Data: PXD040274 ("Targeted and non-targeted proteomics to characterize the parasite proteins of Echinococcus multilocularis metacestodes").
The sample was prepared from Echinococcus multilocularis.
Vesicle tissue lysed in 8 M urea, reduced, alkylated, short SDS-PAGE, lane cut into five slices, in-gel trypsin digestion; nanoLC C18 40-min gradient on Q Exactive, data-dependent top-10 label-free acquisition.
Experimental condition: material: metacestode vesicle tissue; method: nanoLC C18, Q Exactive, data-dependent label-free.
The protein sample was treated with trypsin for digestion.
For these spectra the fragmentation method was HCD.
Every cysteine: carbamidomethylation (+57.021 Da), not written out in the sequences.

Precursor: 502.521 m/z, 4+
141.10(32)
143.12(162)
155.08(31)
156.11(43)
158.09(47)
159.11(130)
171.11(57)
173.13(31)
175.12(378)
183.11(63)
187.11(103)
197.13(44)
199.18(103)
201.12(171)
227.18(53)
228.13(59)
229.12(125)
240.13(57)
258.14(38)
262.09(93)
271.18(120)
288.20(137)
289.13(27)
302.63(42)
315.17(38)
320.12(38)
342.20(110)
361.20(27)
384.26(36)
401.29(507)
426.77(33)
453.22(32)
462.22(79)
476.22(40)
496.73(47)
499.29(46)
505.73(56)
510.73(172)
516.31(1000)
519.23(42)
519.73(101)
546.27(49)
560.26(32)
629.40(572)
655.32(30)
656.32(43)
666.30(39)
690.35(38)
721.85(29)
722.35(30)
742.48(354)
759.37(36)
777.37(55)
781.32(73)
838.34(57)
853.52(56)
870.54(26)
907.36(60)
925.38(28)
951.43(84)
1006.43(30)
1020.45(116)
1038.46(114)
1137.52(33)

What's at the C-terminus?
Arginine, symbol R.

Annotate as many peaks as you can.
- 143.12: int GL-CO
- 158.09: y1-NH3+
- 159.11: int SV-CO
- 171.11: int GL
- 173.13: int LS-CO
- 175.12: y1+
- 183.11: int LS-H2O
- 187.11: int SV
- 199.18: int LL-CO
- 201.12: int LS
- 227.18: int LL
- 228.13: int VQ
- 229.12: int LD
- 240.13: int KE-H2O
- 258.14: int KE
- 262.09: b2+
- 271.18: y2-NH3+
- 288.20: y2+
- 289.13: int CK
- 315.17: int SVQ
- 320.12: int FDG
- 342.20: int LLD
- 384.26: y3-NH3+
- 401.29: y3+
- 426.77: y7-H2O++
- 476.22: b8++
- 499.29: y4-NH3+
- 510.73: b9-H2O++
- 516.31: y4+
- 519.23: b4+
- 519.73: b9++
- 560.26: b10-H2O++
- 629.40: y5+
- 666.30: b5+
- 742.48: y6+
- 781.32: b6+
- 838.34: b7+
- 853.52: y7-NH3+
- 870.54: y7+
- 951.43: b8+
- 1020.45: b9-H2O+
- 1038.46: b9+

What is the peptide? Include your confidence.
TCKEFDGLSVQLLDLIR
How sure: 0.99

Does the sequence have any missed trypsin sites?
1 left uncut: after K3.